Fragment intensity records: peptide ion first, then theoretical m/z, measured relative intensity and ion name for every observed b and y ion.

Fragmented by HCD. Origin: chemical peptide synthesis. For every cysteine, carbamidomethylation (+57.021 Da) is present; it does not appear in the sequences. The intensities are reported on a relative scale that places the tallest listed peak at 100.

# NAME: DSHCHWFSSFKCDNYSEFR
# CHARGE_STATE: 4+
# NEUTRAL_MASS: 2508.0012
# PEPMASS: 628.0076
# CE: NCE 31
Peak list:
175.119 : 15 = y1
203.066 : 5 = b2
319.111 : 10 = b5^2
322.187 : 59 = y2
340.125 : 12 = b3
351.166 : 3 = y5^2
412.151 : 44 = b6^2
451.230 : 26 = y3
485.685 : 21 = b7^2
500.156 : 17 = b4
529.201 : 11 = b8^2
538.262 : 100 = y4
565.554 : 9 = b13^3
572.717 : 3 = b9^2
603.568 : 2 = b14^3
609.764 : 23 = y9^2
637.215 : 75 = b5
646.251 : 2 = b10^2
683.298 : 18 = y10^2
701.325 : 52 = y5
710.299 : 3 = b11^2
723.968 : 8 = y16^3
726.814 : 18 = y11^2
769.655 : 6 = y17^3
770.330 : 65 = y12^2
790.314 : 6 = b12^2
815.368 : 33 = y6
823.294 : 14 = b6
843.865 : 49 = y13^2
847.827 : 15 = b13^2
904.849 : 8 = b14^2
930.395 : 30 = y7
936.904 : 6 = y14^2
970.362 : 5 = b7
1090.426 : 50 = y8
1218.521 : 10 = y9
END

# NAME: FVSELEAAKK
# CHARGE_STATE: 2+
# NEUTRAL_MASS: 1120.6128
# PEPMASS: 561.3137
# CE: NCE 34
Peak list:
147.113 : 12 = y1
247.144 : 20 = b2
275.208 : 10 = y2
334.176 : 3 = b3
346.245 : 7 = y3
417.282 : 11 = y4
438.245 : 6 = y8^2
463.219 : 1 = b4
487.779 : 4 = y9^2
546.325 : 8 = y5
659.409 : 16 = y6
788.451 : 11 = y7
875.483 : 100 = y8
974.552 : 9 = y9
END

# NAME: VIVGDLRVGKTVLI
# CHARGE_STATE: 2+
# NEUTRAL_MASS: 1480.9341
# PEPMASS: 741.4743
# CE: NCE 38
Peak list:
132.102 : 4 = y1
213.160 : 100 = b2
245.186 : 21 = y2
312.228 : 5 = b3
369.250 : 3 = b4
484.277 : 3 = b5
499.840 : 3 = y9^2
569.851 : 14 = b11^2
619.385 : 5 = b12^2
630.419 : 2 = y6
635.398 : 4 = y12^2
753.462 : 7 = b7
852.530 : 2 = b8
885.588 : 7 = y8
909.552 : 4 = b9
998.672 : 43 = y9
1037.647 : 10 = b10
1113.699 : 5 = y10
1138.694 : 46 = b11
1170.720 : 27 = y11
1237.763 : 4 = b12
1269.789 : 48 = y12
1382.873 : 4 = y13
END